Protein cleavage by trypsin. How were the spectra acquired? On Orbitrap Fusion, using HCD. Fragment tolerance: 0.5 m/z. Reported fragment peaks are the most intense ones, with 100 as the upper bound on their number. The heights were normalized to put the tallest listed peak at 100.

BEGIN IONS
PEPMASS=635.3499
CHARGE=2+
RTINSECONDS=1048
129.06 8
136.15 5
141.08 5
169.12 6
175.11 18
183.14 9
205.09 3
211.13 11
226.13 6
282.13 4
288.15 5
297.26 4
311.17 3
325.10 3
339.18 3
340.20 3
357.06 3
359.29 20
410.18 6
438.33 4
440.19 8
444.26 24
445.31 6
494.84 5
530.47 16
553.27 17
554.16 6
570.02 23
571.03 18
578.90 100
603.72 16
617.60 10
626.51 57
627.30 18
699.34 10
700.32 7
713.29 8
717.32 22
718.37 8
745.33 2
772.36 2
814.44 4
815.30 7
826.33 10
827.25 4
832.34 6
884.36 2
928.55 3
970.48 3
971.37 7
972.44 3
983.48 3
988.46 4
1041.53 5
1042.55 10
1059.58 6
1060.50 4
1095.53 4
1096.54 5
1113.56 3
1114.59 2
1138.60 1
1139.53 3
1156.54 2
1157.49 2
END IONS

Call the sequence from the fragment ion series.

The neutral mass of the precursor (m/z 635.3499, 2+) is 1268.685 Da.

y ions: C-terminus first, starting mass water plus a proton (19.018):
y1 175.11: +156.09 = R
y2 288.15: +113.04 = L/I
y3 444.26: +156.11 = R
y ion 717.32: +273.06 = a mass that would fit S + W
y ion 832.34: +115.02 = D
y ion 988.46: +156.12 = a mass that would fit R, or G + V
y ion 1059.58: +71.12 = A
y ion 1156.54: +96.96 = P
Last y ion to MH+: 113.15 = L/I

With a proton (1.007) as the starting point, the b ladder from the N-terminus reads:
b2 211.13: +210.12 = a mass that would fit L/I + P
b3 282.13: +71.00 = A
b4 339.18: +57.05 = G
b5 438.33: +99.15 = V
b6 553.27: +114.94 = D
b ion 826.33: +273.06 = a mass that would fit S + W
b ion 1095.53: +269.20 = a mass that would fit L/I + R
From the last b ion to the whole peptide (MH+ - H2O): 156.15 = R

Partial sequence: LPAGVD[273.06 Da]RLR. Any L could be I.

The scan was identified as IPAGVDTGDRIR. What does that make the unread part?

273.06 Da is TGD, whose residues add up to 273.096.
Peptide mass: 1268.684 Da (calculated).

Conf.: confident
Peak assignments: 175.11 is y1, 183.14 is a2, 211.13 is b2, 282.13 is b3, 288.15 is y2, 311.17 is a4, 339.18 is b4, 359.29 is y6^2, 410.18 is a5, 438.33 is b5, 444.26 is y3, 445.31 is y3 isotope, 494.84 is y9^2, 530.47 is y10^2, 553.27 is b6, 554.16 is b6 isotope, 570.02 is y11-H2O^2, 578.90 is y11^2, 626.51 is parent-H2O^2, 699.34 is y6-H2O, 717.32 is y6, 718.37 is y6 isotope, 814.44 is y7-H2O, 815.30 is y7-NH3, 826.33 is b9, 827.25 is b9 isotope, 832.34 is y7, 970.48 is y9-H2O, 971.37 is y9-NH3, 972.44 is y9-NH3 isotope, 988.46 is y9, 1041.53 is y10-H2O, 1042.55 is y10-NH3, 1059.58 is y10, 1060.50 is y10 isotope, 1095.53 is b11, 1138.60 is y11-H2O, 1139.53 is y11-NH3, 1156.54 is y11